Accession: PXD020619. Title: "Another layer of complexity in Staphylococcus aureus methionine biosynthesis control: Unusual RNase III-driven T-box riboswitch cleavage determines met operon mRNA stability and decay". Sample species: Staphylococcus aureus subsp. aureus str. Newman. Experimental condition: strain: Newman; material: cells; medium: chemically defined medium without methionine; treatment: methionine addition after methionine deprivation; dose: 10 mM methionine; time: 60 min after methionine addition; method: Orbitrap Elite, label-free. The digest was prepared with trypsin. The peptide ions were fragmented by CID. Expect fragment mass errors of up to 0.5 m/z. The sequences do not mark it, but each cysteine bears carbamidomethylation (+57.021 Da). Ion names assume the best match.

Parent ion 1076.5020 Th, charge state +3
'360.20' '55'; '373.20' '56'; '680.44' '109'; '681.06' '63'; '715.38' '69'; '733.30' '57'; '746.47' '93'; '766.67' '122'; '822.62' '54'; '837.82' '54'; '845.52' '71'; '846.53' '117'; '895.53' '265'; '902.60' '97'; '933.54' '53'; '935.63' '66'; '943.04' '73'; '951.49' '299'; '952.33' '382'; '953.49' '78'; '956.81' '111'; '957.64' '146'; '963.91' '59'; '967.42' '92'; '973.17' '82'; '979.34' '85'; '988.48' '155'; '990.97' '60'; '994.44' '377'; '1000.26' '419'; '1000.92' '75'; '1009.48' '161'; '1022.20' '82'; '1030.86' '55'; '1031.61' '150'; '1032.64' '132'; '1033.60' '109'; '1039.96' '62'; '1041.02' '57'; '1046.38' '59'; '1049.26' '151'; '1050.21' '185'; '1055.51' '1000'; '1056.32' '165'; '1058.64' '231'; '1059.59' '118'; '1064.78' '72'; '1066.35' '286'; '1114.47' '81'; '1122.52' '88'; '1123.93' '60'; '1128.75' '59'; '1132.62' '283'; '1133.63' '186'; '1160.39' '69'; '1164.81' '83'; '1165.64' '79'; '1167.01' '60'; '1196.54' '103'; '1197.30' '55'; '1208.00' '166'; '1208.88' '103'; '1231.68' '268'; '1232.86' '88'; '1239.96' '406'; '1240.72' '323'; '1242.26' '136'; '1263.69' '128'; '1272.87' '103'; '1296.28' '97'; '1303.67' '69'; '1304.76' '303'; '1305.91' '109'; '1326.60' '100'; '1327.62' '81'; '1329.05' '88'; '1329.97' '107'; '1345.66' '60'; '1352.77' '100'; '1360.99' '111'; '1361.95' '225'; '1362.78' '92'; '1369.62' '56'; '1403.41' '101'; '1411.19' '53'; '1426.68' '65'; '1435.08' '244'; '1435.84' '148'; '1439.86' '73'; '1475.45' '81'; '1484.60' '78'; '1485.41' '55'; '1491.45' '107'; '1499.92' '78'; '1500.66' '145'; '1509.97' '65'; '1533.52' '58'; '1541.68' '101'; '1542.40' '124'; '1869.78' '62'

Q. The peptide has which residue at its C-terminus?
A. K = lysine.

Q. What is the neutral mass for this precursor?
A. The calculation (m/z − 1.00728) × 3 returns 3226.484 Da.

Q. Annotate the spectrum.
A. y6 (746.47), y7 +V (845.52), y9 +GE (1031.61), y10 +T (1132.62), y11 +V (1231.68), y12++ +K (680.44), y14++ +GD (766.67), y17++ +IKE (951.49), y18++ +D (1009.48), y19++ +N (1066.35), y20++ +I (1122.52), y21++ +M[Oxidation] (1196.54), y22++ +S (1239.96), y25++ +FNE (1435.08), b3 +TEE (360.20), b11 (1326.60), b12 +I (1439.86), b24++ (1369.62), b27++ +VED (1541.68), y3-H2O (373.20), b8-NH3 (967.42), y26+++ or y18-H2O++ (1000.26), y10 13C (1133.63), y11 13C (1232.86), b11 13C (1327.62)

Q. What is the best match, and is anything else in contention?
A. TEEFNESM[Oxidation]INDIKEGDKVTGEVQQVEDK [99%]